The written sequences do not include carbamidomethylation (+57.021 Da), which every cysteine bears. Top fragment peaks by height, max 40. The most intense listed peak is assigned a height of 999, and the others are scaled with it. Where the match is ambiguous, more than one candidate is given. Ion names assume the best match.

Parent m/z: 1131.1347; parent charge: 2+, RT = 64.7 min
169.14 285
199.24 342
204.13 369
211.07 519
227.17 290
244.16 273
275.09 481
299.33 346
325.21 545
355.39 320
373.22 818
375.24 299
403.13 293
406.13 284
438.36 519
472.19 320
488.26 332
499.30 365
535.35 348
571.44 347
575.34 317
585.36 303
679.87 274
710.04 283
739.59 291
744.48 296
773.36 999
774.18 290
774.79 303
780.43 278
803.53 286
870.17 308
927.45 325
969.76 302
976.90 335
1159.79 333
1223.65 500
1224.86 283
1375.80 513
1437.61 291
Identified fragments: 204.13 is y2 +GK, 275.09 is y3 +A, 773.36 is y8, 1223.65 is y12, 969.76 is y18^2+, 211.07 is b2 +IP, 438.36 is b4 +LN, 535.35 is b5 +P, 1375.80 is b12, 679.87 is b12-NH3^2+ or b12-H2O^2+, 774.18 is y8 isotope
Peptide: IPLNPYLNLHSLLPSSNLAGK (0.90)
Monoisotopic mass: 2260.2580 Da
Backbone bonds with an ion: 9 of 20
Measured neutral mass: 2260.255 Da
Order not shown by the fragments: I1-P2, Y6-L9, H10-L12, P14-L18, G20-K21

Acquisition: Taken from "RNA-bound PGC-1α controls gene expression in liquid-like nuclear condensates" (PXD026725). Species: Mus musculus. Proteolysis was carried out with trypsin. Fragment m/z values are accurate only to about 0.5.